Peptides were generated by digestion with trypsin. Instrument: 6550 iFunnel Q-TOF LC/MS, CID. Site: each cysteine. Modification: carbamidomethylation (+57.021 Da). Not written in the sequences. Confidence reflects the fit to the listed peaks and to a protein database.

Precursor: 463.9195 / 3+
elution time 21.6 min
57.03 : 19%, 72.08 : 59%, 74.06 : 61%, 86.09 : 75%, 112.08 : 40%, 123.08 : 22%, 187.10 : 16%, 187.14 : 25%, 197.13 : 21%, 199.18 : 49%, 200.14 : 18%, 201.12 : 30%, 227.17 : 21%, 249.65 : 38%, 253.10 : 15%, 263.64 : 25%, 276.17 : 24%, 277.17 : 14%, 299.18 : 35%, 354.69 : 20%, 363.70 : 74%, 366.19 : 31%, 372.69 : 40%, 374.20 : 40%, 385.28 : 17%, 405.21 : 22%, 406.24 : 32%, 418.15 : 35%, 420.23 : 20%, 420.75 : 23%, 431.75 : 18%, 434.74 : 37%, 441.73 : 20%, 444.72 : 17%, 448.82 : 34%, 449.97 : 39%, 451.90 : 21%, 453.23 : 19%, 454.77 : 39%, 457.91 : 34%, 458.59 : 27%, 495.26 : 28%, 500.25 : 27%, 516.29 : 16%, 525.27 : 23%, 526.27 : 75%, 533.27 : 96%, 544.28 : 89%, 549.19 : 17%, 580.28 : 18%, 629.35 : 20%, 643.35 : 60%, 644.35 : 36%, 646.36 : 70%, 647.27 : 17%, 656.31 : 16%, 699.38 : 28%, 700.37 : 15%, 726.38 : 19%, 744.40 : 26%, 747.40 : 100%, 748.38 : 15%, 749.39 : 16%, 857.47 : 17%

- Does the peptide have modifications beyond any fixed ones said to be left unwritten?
  No reportable modification.

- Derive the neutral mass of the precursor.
  1388.737 Da, which is the difference m/z − 1.00728 multiplied by 3.

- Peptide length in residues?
  The peptide has 13 residues.

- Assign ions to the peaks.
  747.40 -> y_6, 533.27 -> y_4, 544.28 -> b_6, 526.27 -> b_6-H2O, 86.09 -> immonium L/I, 363.70 -> b_8-H2O++, 646.36 -> y_5, 74.06 -> immonium T, 643.35 -> b_7, 72.08 -> immonium V, 374.20 -> y_6++, 457.91 -> precursor-H2O+++, 744.40 -> b_8, 263.64 -> b_6-H2O++, 276.17 -> y_2, 405.21 -> y_3, 726.38 -> b_8-H2O, 857.47 -> b_9, 516.29 -> a_6

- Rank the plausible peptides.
  RASGATVTIQETR
Confidence: very high, 99%

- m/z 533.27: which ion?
  Assignment for m/z 533.27: y_4, i.e. the last 4 residues (QETR), charge 1+.

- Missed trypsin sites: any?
  1, located after R1.

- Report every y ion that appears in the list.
  y2, y3, y4, y5 and y6.